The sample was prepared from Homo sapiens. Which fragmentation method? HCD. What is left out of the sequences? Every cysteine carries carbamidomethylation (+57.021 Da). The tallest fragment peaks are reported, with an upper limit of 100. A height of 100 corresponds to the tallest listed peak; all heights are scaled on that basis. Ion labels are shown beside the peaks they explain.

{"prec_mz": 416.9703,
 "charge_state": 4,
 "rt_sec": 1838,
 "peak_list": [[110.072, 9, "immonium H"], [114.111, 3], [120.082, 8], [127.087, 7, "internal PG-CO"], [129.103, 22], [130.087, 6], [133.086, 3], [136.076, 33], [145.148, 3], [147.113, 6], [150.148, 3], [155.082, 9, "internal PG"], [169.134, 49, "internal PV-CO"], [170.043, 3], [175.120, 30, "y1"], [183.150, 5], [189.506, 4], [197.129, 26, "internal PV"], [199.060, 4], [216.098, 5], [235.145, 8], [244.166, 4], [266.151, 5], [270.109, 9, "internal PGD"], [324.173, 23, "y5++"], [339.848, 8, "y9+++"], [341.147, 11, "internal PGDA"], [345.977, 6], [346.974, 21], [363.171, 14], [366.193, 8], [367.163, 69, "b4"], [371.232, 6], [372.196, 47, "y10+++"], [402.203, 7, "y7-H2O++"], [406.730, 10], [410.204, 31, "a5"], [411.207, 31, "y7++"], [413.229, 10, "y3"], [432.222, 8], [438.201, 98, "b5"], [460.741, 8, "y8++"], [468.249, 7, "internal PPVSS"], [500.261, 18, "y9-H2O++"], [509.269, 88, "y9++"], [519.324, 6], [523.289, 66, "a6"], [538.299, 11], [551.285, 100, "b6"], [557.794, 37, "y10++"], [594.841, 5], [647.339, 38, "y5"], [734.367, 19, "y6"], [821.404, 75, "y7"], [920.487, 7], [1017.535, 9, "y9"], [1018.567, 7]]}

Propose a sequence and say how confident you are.
  PPGDALPPVSSPHTHR, probability 0.99

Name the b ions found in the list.
b4, b5 and b6.

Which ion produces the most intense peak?
m/z 551.285 = b6; the first 6 residues (PPGDAL), charge 1+.

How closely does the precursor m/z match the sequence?
m/z calculated: 416.9680. Resulting error: +5.4 ppm.

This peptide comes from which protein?
Epidermal growth factor receptor kinase substrate 8-like protein 2 (EPS8L2, Q9H6S3), residues 470 to 485.